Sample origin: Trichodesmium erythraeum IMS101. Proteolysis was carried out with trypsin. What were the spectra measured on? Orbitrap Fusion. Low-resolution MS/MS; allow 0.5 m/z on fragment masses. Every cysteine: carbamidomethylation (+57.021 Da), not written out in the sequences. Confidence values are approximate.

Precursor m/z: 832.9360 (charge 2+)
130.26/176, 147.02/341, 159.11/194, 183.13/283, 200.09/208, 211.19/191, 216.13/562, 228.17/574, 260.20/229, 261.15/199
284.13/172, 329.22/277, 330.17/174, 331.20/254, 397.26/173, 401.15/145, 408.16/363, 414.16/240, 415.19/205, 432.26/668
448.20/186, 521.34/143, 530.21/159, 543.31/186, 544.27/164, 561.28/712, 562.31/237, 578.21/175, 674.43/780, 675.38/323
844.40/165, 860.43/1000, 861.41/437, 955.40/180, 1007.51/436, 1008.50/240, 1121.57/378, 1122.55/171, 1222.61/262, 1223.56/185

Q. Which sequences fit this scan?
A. LNTNTNFWLETAIK
Probability correct: 0.99
Also possible: none

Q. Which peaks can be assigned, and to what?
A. [(147.02, "y1"), (159.11, "imm. W"), (200.09, "a2"), (211.19, "b2-NH3"), (228.17, "b2"), (260.20, "y2"), (329.22, "b3"), (331.20, "y3"), (414.16, "y4-H2O"), (432.26, "y4"), (543.31, "y5-H2O"), (561.28, "y5"), (562.31, "y5 iso1"), (674.43, "y6"), (675.38, "y6 iso1"), (860.43, "y7"), (861.41, "y7 iso1"), (1007.51, "y8"), (1008.50, "y8 iso1"), (1121.57, "y9"), (1122.55, "y9 iso1"), (1222.61, "y10"), (1223.56, "y10 iso1")]

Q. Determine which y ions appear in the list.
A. y1, y2, y3, y4, y5, y6, y7, y8, y9 and y10.

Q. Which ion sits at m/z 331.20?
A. For m/z 331.20, the assignment is y3: the last 3 residues (AIK), charge 1+.

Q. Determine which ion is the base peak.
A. Ion: y7. m/z: 860.43. Corresponds to the last 7 residues (WLETAIK), charge 1+.

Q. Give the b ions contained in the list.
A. b2 and b3.